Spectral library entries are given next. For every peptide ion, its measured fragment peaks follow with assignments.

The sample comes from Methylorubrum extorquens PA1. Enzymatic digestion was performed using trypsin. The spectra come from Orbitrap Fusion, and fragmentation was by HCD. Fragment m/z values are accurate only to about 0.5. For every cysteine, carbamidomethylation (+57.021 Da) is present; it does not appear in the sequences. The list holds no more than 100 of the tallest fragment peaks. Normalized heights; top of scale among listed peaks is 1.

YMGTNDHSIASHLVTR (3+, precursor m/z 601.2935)
129.22 | 0.10; 136.12 | 0.28 = immonium Y;
137.13 | 0.05; 169.11 | 0.06;
175.17 | 0.18 = y(1); 199.15 | 0.06;
219.04 | 0.34; 247.03 | 0.05;
250.05 | 0.06; 256.09 | 0.10;
267.12 | 0.56 = a(2); 270.13 | 0.07;
276.05 | 0.08 = y(2); 282.09 | 0.06;
287.19 | 0.07; 295.03 | 0.13 = b(2);
313.31 | 0.07; 327.12 | 0.12;
355.21 | 0.07; 356.85 | 0.17 = y(6)++;
375.23 | 0.06 = y(3); 383.71 | 0.09;
422.12 | 0.05; 424.31 | 0.09;
427.09 | 0.05; 438.05 | 0.06;
439.92 | 0.12 = y(8)-H2O++; 444.21 | 0.13;
454.99 | 0.05; 462.80 | 0.06;
465.10 | 0.05; 476.71 | 0.09;
485.73 | 0.11; 488.44 | 0.11 = y(4);
492.16 | 0.08 = y(9)++; 493.10 | 0.13;
497.27 | 0.13; 503.68 | 0.10 = y(14)+++ or b(14)-H2O+++;
508.48 | 0.08; 515.34 | 0.09;
517.68 | 0.06; 525.09 | 0.07;
536.38 | 0.07; 540.18 | 0.05;
544.45 | 0.06; 546.81 | 0.05;
551.84 | 0.13; 559.19 | 0.08;
560.88 | 0.17 = y(10)++; 562.25 | 0.05;
565.70 | 0.08; 568.54 | 0.08;
570.06 | 0.07; 573.77 | 0.05;
580.42 | 0.13 = b(11)-H2O++; 583.53 | 0.20;
584.50 | 0.08; 593.24 | 0.06;
595.57 | 0.07; 609.81 | 0.11;
619.68 | 0.06; 621.35 | 0.05;
626.10 | 0.05; 626.90 | 0.25;
632.83 | 0.06; 643.84 | 0.08;
648.32 | 0.23; 649.24 | 0.10;
657.96 | 0.07 = b(12)++; 675.51 | 0.15 = y(12)++;
676.23 | 0.07; 682.98 | 0.07;
689.40 | 0.06; 697.07 | 0.05;
712.52 | 0.05 = y(6); 719.56 | 0.08;
725.96 | 0.13 = y(13)++; 727.87 | 0.05;
736.87 | 0.07; 745.42 | 0.25;
746.27 | 0.10; 751.24 | 0.06;
754.52 | 1.00 = y(14)++; 755.41 | 0.08;
771.62 | 0.07; 777.47 | 0.05;
783.54 | 0.07 = y(7); 796.32 | 0.07;
801.00 | 0.05; 810.90 | 0.06;
816.60 | 0.05; 820.04 | 0.35 = y(15)++;
837.46 | 0.07; 847.52 | 0.12;
868.34 | 0.05; 876.52 | 0.08;
897.62 | 0.06; 983.68 | 0.14 = y(9);
1070.62 | 0.05; 1141.86 | 0.08
Confidence: high

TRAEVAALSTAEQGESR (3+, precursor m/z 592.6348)
120.14 | 0.05; 129.15 | 0.07;
143.17 | 0.04; 158.05 | 0.04;
175.10 | 0.06 = y(1); 183.20 | 0.04;
186.85 | 0.04; 198.23 | 0.04;
200.96 | 0.04; 221.07 | 0.14;
262.09 | 0.09 = y(2); 269.00 | 0.04;
284.33 | 0.04; 285.01 | 0.21;
288.93 | 0.04; 298.72 | 0.05;
315.06 | 0.06; 318.04 | 0.04;
320.79 | 0.04; 344.44 | 0.06;
353.23 | 0.07; 354.98 | 1.00;
356.06 | 0.04; 362.15 | 0.07;
363.12 | 0.04; 385.72 | 0.06;
400.57 | 0.06; 406.88 | 0.11 = b(8)++;
408.36 | 0.04; 414.20 | 0.04;
414.95 | 0.07; 419.16 | 0.05;
429.24 | 0.04; 432.75 | 0.05;
447.08 | 0.07; 448.29 | 0.06;
450.28 | 0.04; 458.41 | 0.05 = b(4);
461.04 | 0.05; 475.83 | 0.05;
477.47 | 0.06; 483.23 | 0.12;
491.99 | 0.04; 496.82 | 0.06;
502.75 | 0.18; 504.83 | 0.05;
507.75 | 0.04; 516.70 | 0.04;
527.57 | 0.04; 529.20 | 0.04;
540.72 | 0.04; 542.94 | 0.06;
545.22 | 0.04; 557.40 | 0.09 = b(5);
558.14 | 0.05; 571.86 | 0.04;
573.15 | 0.06; 575.33 | 0.05;
576.51 | 0.09 = y(5); 577.59 | 0.07;
578.40 | 0.06; 582.54 | 0.06;
584.04 | 0.08; 586.88 | 0.16 = precursor-H2O+++;
589.75 | 0.05; 597.83 | 0.04;
612.47 | 0.07; 628.43 | 0.12 = b(6);
629.45 | 0.06 = b(6) isotope; 631.32 | 0.04;
641.20 | 0.04; 657.41 | 0.04;
658.12 | 0.05; 673.02 | 0.04;
682.38 | 0.05; 693.36 | 0.05;
695.74 | 0.06; 699.58 | 0.43 = b(7);
700.47 | 0.17 = b(7) isotope; 701.39 | 0.07;
703.22 | 0.05; 705.32 | 0.22 = y(6);
706.33 | 0.04 = y(6) isotope; 744.24 | 0.06;
746.71 | 0.05; 751.45 | 0.04;
753.77 | 0.09; 772.16 | 0.04;
776.32 | 0.07; 777.34 | 0.08;
789.36 | 0.06; 812.48 | 0.11 = b(8);
813.54 | 0.11; 814.86 | 0.10;
877.47 | 0.07 = y(8); 878.51 | 0.10;
881.56 | 0.04; 894.83 | 0.04;
899.46 | 0.06; 965.53 | 0.14
Confidence: high

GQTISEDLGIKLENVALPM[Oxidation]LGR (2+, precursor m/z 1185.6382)
146.15 | 0.08; 169.11 | 0.06 = b(2)-NH3;
228.96 | 0.06; 252.09 | 0.06;
273.97 | 0.06; 276.89 | 0.13;
284.15 | 0.06; 292.81 | 0.07;
298.81 | 0.07; 320.01 | 0.06;
380.14 | 0.10; 445.58 | 0.11;
446.19 | 0.11; 521.10 | 0.06;
525.38 | 0.12; 546.51 | 0.10;
552.16 | 0.11; 555.21 | 0.11;
561.36 | 0.12; 572.71 | 0.11;
589.31 | 0.22 = y(5); 592.42 | 0.08;
610.42 | 0.08; 633.22 | 0.12;
661.93 | 0.06; 677.11 | 0.11;
685.33 | 0.06 = y(6)-NH3; 697.39 | 0.06;
700.37 | 0.08; 702.47 | 0.10 = y(6);
717.36 | 0.08; 721.93 | 0.06;
738.34 | 0.11; 764.66 | 0.08;
773.43 | 0.08 = y(7); 790.12 | 0.06;
796.18 | 0.09; 800.62 | 0.07;
801.25 | 0.07; 818.31 | 0.15;
820.27 | 0.06; 831.56 | 0.06;
834.46 | 0.06; 836.36 | 0.19;
845.38 | 0.06; 855.32 | 0.09;
862.38 | 0.12; 875.02 | 0.09;
881.48 | 0.06; 882.82 | 0.08;
886.66 | 0.07; 902.83 | 0.16;
922.64 | 0.10; 929.47 | 0.11;
930.16 | 0.07; 942.76 | 0.06 = y(17)++;
946.76 | 0.06; 949.21 | 0.13;
954.02 | 0.07; 959.74 | 0.06;
960.73 | 0.08; 964.57 | 0.16;
969.19 | 0.13; 969.92 | 0.10;
970.58 | 0.13; 986.64 | 0.11 = y(9);
992.90 | 0.07; 1000.17 | 0.06;
1001.91 | 0.14; 1012.18 | 0.07;
1018.63 | 0.07; 1036.91 | 0.09;
1042.73 | 0.14 = y(19)++; 1051.87 | 0.06;
1055.21 | 0.06; 1066.64 | 0.06;
1093.15 | 0.24 = y(20)++; 1127.76 | 0.10;
1145.12 | 0.12; 1153.94 | 1.00;
1154.57 | 0.15; 1158.39 | 0.14;
1176.37 | 0.11; 1177.48 | 0.12;
1188.25 | 0.09; 1255.62 | 0.06 = b(12);
1272.31 | 0.07; 1292.86 | 0.18;
1300.52 | 0.10; 1345.60 | 0.07;
1356.85 | 0.08 = y(12); 1403.27 | 0.09;
1406.99 | 0.07; 1443.80 | 0.08;
1518.85 | 0.07; 1527.06 | 0.07 = y(14);
1548.36 | 0.06; 1560.99 | 0.07;
1646.72 | 0.07; 1781.90 | 0.10 = b(17)
Confidence: high

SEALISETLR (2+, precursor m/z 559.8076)
110.25 | 0.06; 115.07 | 0.09;
116.14 | 0.05; 120.15 | 0.10;
126.20 | 0.07; 127.59 | 0.05;
129.09 | 0.31; 130.08 | 0.04;
136.01 | 0.08; 143.20 | 0.09;
147.12 | 0.07; 156.21 | 0.04;
157.03 | 0.08; 158.04 | 0.05;
175.22 | 0.09 = y(1); 183.17 | 0.05;
185.07 | 0.14; 189.13 | 0.27 = a(2);
197.25 | 0.06; 201.16 | 0.13;
212.96 | 0.06; 215.24 | 0.06;
217.05 | 0.60 = b(2); 243.41 | 0.04;
253.19 | 0.08; 267.07 | 0.04;
270.10 | 0.05; 272.17 | 0.09;
284.07 | 0.04; 285.11 | 0.04;
286.15 | 0.07; 288.10 | 0.86 = y(2) or b(3);
289.17 | 0.14; 298.09 | 0.04;
330.85 | 0.09; 338.69 | 0.04;
342.11 | 0.10; 358.80 | 0.04;
359.70 | 0.05; 361.45 | 0.04;
367.26 | 0.06; 373.09 | 0.20 = a(4);
375.25 | 0.07; 388.36 | 0.04;
389.37 | 0.09 = y(3); 390.06 | 0.04;
392.09 | 0.05; 398.26 | 0.06;
401.01 | 0.23 = b(4); 411.48 | 0.09;
412.55 | 0.05; 433.23 | 0.09;
441.65 | 0.07; 443.27 | 0.06;
448.81 | 0.04; 451.25 | 0.04;
470.05 | 0.12; 470.65 | 0.09;
471.33 | 0.06; 477.65 | 0.04;
479.32 | 0.07; 486.28 | 0.08;
495.92 | 0.05; 503.66 | 0.10;
506.14 | 0.07; 507.27 | 0.05;
512.67 | 0.06; 514.07 | 0.11;
516.29 | 0.06; 518.23 | 0.19 = y(4);
520.42 | 0.06; 522.66 | 0.05;
528.65 | 0.08; 533.27 | 0.05;
538.47 | 0.06; 539.26 | 0.04;
551.47 | 0.12; 574.82 | 0.05;
586.86 | 0.04; 605.34 | 1.00 = y(5);
606.35 | 0.18 = y(5) isotope; 615.02 | 0.06;
622.06 | 0.08; 629.37 | 0.04;
644.29 | 0.05; 706.61 | 0.05;
707.48 | 0.06; 708.69 | 0.04;
709.51 | 0.05; 718.45 | 0.92 = y(6);
719.39 | 0.18 = y(6) isotope; 724.42 | 0.04;
761.49 | 0.04; 770.45 | 0.06;
831.64 | 0.16 = y(7) or b(8); 832.33 | 0.05;
842.62 | 0.09; 886.68 | 0.05;
902.83 | 0.27; 903.73 | 0.06
Confidence: high

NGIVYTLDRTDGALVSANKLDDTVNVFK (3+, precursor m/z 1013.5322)
129.18 | 0.15 = y(1)-H2O; 130.18 | 0.17 = y(1)-NH3;
147.23 | 0.22 = y(1); 158.88 | 0.13;
172.20 | 0.15 = b(2); 185.47 | 0.13;
243.08 | 0.11; 276.22 | 0.15 = y(2)-H2O;
285.18 | 0.79 = b(3); 294.20 | 0.20 = y(2);
295.52 | 0.11; 367.03 | 0.11;
393.17 | 0.17; 394.53 | 0.17;
497.55 | 0.10; 557.11 | 0.12;
596.27 | 0.21; 599.14 | 0.14;
625.35 | 0.14; 632.41 | 0.18;
650.21 | 0.14; 671.72 | 0.10;
680.18 | 0.27; 688.76 | 0.34 = b(13)++;
689.47 | 0.14; 699.43 | 0.11;
707.48 | 0.33 = y(6); 712.43 | 0.15;
718.56 | 0.11; 726.14 | 0.28 = y(13)++;
744.61 | 0.25; 758.44 | 0.14;
775.43 | 0.18 = y(14)++; 786.75 | 0.16;
790.94 | 0.10; 811.87 | 0.30;
822.61 | 0.36 = y(7); 829.59 | 0.21 = b(16)-H2O++;
838.90 | 0.12; 876.58 | 0.19 = b(8);
887.53 | 0.16; 896.42 | 0.50 = y(17)++;
901.46 | 0.17; 915.86 | 0.21;
919.28 | 0.71 = y(25)+++; 937.71 | 0.38 = y(8);
948.49 | 0.10; 956.93 | 0.21 = y(26)+++;
999.43 | 0.17; 1000.57 | 0.16;
1001.92 | 0.10; 1007.92 | 0.98 = precursor-H2O+++;
1008.87 | 0.31; 1015.80 | 0.17;
1037.62 | 0.12; 1043.60 | 0.19;
1050.66 | 0.56 = y(9); 1051.56 | 0.58 = b(20)++;
1082.32 | 0.88 = y(20)++; 1110.01 | 0.31;
1130.96 | 0.22; 1157.70 | 0.21 = b(22)-H2O++;
1166.68 | 0.18 = b(22)++; 1167.36 | 0.31;
1168.49 | 0.16; 1179.55 | 0.23;
1182.74 | 0.10; 1205.50 | 0.15;
1206.12 | 0.16; 1212.83 | 0.12;
1217.59 | 0.17; 1222.97 | 0.18;
1230.92 | 0.13; 1238.47 | 0.33;
1244.73 | 0.20; 1247.46 | 0.25;
1248.68 | 0.17; 1253.21 | 0.17;
1292.88 | 0.23 = y(11); 1293.61 | 0.10;
1314.32 | 0.20; 1317.25 | 0.13;
1324.16 | 0.28; 1328.55 | 0.20 = y(24)++;
1329.32 | 0.15; 1357.42 | 0.16;
1364.34 | 0.31 = b(26)-H2O++; 1365.00 | 0.22;
1373.89 | 0.36; 1376.88 | 0.24 = b(13);
1378.26 | 1.00; 1423.92 | 0.11;
1438.77 | 0.10; 1447.26 | 0.27;
1447.92 | 0.14; 1451.77 | 0.13;
1463.38 | 0.10; 1489.82 | 0.35 = b(14);
1588.93 | 0.22 = b(15); 1589.81 | 0.24 = b(15) isotope
Confidence: high

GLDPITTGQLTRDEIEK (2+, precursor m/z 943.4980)
129.21 | 0.02; 130.21 | 0.02;
143.23 | 0.03 = a(2); 144.33 | 0.01;
147.06 | 0.04 = y(1); 171.18 | 0.02;
175.00 | 0.02; 183.25 | 0.04;
211.12 | 0.03; 242.27 | 0.01;
258.17 | 0.06; 258.93 | 0.02;
276.15 | 0.05 = y(2); 286.15 | 0.01;
294.28 | 0.02; 312.18 | 0.02;
325.93 | 0.01; 354.24 | 0.02;
383.14 | 0.05 = b(4); 389.22 | 0.01;
408.91 | 0.02; 496.27 | 0.02;
514.45 | 0.01; 518.31 | 0.05 = y(4);
522.74 | 0.01; 549.37 | 0.01;
583.25 | 0.01; 584.39 | 0.01;
585.87 | 0.02; 587.23 | 0.02;
598.46 | 0.02; 606.76 | 0.02;
645.40 | 0.03 = y(11)++; 655.27 | 0.01;
662.45 | 0.01; 663.45 | 0.02;
695.98 | 0.07 = y(12)++; 718.97 | 0.01;
727.95 | 0.05; 735.48 | 0.03;
737.69 | 0.02; 752.48 | 0.01;
760.06 | 0.01; 772.09 | 0.03;
776.99 | 0.01; 783.12 | 0.02;
785.57 | 0.01; 789.40 | 0.02;
792.17 | 0.12 = y(14)-H2O++; 793.66 | 0.01;
801.13 | 1.00 = y(14)++; 802.05 | 0.05;
805.95 | 0.02; 813.50 | 0.02;
857.73 | 0.02; 858.48 | 0.02;
859.09 | 0.03; 870.62 | 0.02;
873.24 | 0.02; 875.13 | 0.02;
891.41 | 0.02; 925.98 | 0.03;
934.85 | 0.06; 993.60 | 0.01;
1003.64 | 0.04 = y(8); 1061.75 | 0.01;
1115.64 | 0.01; 1143.78 | 0.02;
1188.70 | 0.08 = y(10); 1189.75 | 0.02 = y(10) isotope;
1210.62 | 0.01; 1212.78 | 0.02;
1244.71 | 0.01; 1289.66 | 0.04 = y(11);
1290.78 | 0.02 = y(11) isotope; 1298.86 | 0.01;
1325.81 | 0.03; 1354.63 | 0.01;
1369.14 | 0.04; 1369.94 | 0.01;
1372.78 | 0.01; 1390.78 | 0.11 = y(12);
1391.77 | 0.02 = y(12) isotope; 1440.83 | 0.01;
1454.80 | 0.02; 1469.98 | 0.01;
1497.76 | 0.03 = b(14); 1498.70 | 0.04;
1503.91 | 0.02; 1563.99 | 0.01;
1600.78 | 0.02 = y(14); 1610.89 | 0.03 = b(15);
1740.17 | 0.04
Confidence: high